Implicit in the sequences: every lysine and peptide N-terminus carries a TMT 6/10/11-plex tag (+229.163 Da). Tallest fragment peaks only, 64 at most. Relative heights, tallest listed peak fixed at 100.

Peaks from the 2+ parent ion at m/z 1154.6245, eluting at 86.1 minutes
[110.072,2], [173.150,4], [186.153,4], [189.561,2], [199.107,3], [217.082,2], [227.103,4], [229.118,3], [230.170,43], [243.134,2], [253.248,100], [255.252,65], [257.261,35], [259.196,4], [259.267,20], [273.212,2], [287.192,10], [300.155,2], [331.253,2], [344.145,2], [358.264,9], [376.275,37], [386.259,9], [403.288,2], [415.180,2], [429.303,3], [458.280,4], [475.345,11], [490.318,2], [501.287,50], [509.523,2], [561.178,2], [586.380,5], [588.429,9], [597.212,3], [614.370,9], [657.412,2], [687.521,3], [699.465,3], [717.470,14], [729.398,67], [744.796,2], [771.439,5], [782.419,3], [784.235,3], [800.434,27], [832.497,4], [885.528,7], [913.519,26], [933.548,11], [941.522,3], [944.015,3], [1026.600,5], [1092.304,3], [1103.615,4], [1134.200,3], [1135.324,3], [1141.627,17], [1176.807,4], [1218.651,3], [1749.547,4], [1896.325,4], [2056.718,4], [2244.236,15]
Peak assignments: 376.275 y(1), 475.345 y(2), 588.429 y(3), 717.470 y(4), 832.497 y(5), 933.548 y(6), 287.192 b(1), 386.259 b(2), 501.287 b(3), 614.370 b(4), 729.398 b(5), 800.434 b(6), 913.519 b(7), 1026.600 b(8), 1141.627 b(9), 699.465 y(4)-H2O, 1103.615 y(8)-CH4SO, 782.419 b(6)-H2O, 259.196 a(1), 358.264 a(2), 586.380 a(4), 885.528 a(7), 217.082 internal TD, 229.118 internal DL, 243.134 internal EL, 300.155 internal LDA, 344.145 internal DLD, 415.180 internal DLDA, 230.170 cleaved tag
Candidate sequences:
- GVDLDALLDM[Oxidation]STDELVK | 0.99
PTMs: oxidation on M10 | Theoretical neutral mass: 2307.2285 Da | Mass error: +2.6 ppm | Backbone bonds with an ion: 15 of 16 | Residues the ladder does not order: M10-S11

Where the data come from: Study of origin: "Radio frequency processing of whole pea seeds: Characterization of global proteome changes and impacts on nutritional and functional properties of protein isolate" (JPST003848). The biological material was derived from Lathyrus oleraceus subsp. oleraceus. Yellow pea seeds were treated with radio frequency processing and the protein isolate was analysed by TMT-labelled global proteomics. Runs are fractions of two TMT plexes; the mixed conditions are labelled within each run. Experimental condition: material: seed protein isolate. The enzyme used for digestion was trypsin. Data acquired on Q Exactive.